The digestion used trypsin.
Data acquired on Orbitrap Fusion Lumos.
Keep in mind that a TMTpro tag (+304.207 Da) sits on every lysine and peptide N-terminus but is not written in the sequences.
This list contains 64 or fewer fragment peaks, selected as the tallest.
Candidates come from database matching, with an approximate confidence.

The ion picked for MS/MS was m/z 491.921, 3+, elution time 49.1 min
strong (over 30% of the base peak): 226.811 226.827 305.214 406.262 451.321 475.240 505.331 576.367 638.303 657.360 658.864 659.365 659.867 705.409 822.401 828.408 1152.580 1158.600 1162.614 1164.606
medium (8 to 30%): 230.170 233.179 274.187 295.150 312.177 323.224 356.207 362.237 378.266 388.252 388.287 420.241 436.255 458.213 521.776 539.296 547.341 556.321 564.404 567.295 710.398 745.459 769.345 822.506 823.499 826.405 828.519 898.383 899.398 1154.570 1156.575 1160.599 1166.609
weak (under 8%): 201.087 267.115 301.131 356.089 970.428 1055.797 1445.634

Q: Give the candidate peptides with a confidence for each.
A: TVAEMYYHR
Confidence: 99%
Next best: none in contention

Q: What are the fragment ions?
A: 295.150 = y2-NH3, 305.214 = cleaved tag, 312.177 = y2, 378.266 = a1, 406.262 = b1, 458.213 = y3-NH3, 475.240 = y3, 505.331 = b2, 576.367 = b3, 638.303 = y4, 705.409 = b4, 769.345 = y5, 898.383 = y6

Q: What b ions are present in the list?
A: b1, b2, b3 and b4.

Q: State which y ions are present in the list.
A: y2, y3, y4, y5 and y6.

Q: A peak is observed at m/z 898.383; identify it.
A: The m/z 898.383 peak is y6, meaning the last 6 residues (EMYYHR), charge 1+.

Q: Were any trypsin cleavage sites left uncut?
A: Missed sites: 0.